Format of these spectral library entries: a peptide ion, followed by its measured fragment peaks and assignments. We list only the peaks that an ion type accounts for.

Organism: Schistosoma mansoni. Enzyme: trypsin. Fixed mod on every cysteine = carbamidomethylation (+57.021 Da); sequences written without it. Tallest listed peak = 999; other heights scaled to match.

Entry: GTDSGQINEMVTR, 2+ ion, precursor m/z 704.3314
101.071 324 Imm-Q
102.055 210 Imm-E
112.087 157 Imm-R-NH3
131.082 169 a2
141.065 342 b2-H2O
159.076 265 b2
175.119 999 y1
256.092 241 b3-H2O
276.167 216 y2
375.236 155 y3
506.277 303 y4
635.320 221 y5
749.359 956 y6
862.442 788 y7
990.504 256 y8
1047.525 485 y9
1134.550 312 y10
Posterior probability: 99%

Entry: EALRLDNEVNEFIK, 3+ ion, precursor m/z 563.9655
120.079 452 Imm-F
129.103 310 y1-H2O
130.087 217 y1-NH3
147.113 340 y1
173.092 131 a2
183.077 66 b2-H2O
201.123 89 LD-CO internal
214.119 63 VN internal
216.098 74 NE-CO internal
226.083 60 NE-H2O internal
229.119 80 LD internal
244.093 352 NE internal
260.197 233 y2
277.118 33 EF internal
343.162 159 LDN internal
385.220 62 RLD internal
391.161 597 NEF internal
407.266 230 y3
452.261 654 b4-H2O
490.232 86 VNEF internal
498.304 31 LRLD internal
499.262 48 RLDN internal
518.297 47 y4-H2O
536.310 142 y4
633.324 203 y5-NH3
650.351 999 y5
680.372 925 b6-H2O
698.384 170 b6
749.419 546 y6
794.415 976 b7-H2O
812.425 175 b7
913.477 107 a8
923.459 906 b8-H2O
941.465 309 b8
992.501 60 y8
Posterior probability: 99%

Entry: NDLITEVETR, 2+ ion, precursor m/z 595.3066
84.044 34 Imm-E-H2O
86.097 658 Imm-L/I
87.056 49 a1
88.040 45 Imm-D
158.092 53 y1-NH3
175.119 116 y1
187.145 30 IT-CO internal
197.128 68 IT-H2O internal
201.123 44 DL-CO internal
202.082 107 a2
203.103 28 TE-CO internal
212.066 22 b2-H2O
215.139 36 IT internal
229.118 27 DL internal
230.077 389 b2
231.098 37 TE internal
259.141 34 y2-NH3
276.167 166 y2
315.167 38 a3
325.151 42 b3-H2O
326.135 67 b3-NH3
343.161 524 b3
405.210 37 y3
504.278 159 y4
633.319 119 y5
716.357 37 y6-H2O
734.367 999 y6
829.444 22 y7-H2O
847.452 656 y7
960.534 220 y8
Posterior probability: 99%

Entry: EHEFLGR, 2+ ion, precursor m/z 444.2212
84.045 118 Imm-E-H2O
86.097 536 Imm-L/I
102.055 61 a1
110.071 999 Imm-H
112.087 51 Imm-R-NH3
120.081 229 Imm-F
158.092 96 y1-NH3
175.119 263 y1
215.114 70 y2-NH3
232.140 124 y2
239.113 84 a2
249.098 433 b2-H2O
267.107 218 b2
328.199 54 y3-NH3
345.223 124 y3
378.140 107 b3-H2O
396.153 66 b3
492.292 289 y4
603.320 63 y5-H2O
621.336 449 y5
758.392 210 y6
Posterior probability: 99%